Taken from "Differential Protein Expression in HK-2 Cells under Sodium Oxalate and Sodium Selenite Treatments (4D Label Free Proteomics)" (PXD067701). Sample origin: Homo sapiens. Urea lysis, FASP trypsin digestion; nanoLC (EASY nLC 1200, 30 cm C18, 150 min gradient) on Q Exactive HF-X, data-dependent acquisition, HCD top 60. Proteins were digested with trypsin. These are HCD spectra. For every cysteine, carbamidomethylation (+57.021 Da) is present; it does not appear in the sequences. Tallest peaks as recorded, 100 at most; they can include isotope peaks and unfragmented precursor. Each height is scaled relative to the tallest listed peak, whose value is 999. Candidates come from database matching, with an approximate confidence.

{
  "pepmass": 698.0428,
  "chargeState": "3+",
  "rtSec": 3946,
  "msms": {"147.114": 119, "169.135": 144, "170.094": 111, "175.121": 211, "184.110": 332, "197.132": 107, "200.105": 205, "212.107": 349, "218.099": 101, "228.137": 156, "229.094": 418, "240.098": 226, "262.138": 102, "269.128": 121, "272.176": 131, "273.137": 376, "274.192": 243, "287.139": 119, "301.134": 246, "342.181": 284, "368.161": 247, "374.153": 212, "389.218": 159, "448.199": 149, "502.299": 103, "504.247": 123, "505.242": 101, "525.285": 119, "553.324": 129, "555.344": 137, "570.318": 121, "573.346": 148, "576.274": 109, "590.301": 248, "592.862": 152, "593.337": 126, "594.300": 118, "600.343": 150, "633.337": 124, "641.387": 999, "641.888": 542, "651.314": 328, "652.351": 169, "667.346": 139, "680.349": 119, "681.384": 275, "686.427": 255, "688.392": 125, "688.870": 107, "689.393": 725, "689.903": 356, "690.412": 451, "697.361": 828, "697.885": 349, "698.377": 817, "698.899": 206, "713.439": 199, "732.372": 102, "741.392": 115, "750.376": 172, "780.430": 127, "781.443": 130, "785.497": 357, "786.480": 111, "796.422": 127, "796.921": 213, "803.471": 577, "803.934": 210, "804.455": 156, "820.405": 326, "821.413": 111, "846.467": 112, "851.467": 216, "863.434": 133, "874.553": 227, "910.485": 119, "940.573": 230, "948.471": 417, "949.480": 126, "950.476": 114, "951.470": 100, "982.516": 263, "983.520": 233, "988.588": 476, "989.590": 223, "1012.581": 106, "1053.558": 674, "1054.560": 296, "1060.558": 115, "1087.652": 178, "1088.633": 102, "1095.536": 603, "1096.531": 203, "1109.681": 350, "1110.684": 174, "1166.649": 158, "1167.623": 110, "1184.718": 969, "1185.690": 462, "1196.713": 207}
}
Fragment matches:
* 175.121 = y1
* 212.107 = y3-NH3++
* 218.099 = a2
* 374.153 = b3
* 553.324 = y4
* 681.384 = y11-H2O++
* 781.443 = y6
* 851.467 = y14-NH3++
Peptide candidates:
1. NMQIPEKLEDLEVIQHR (45%)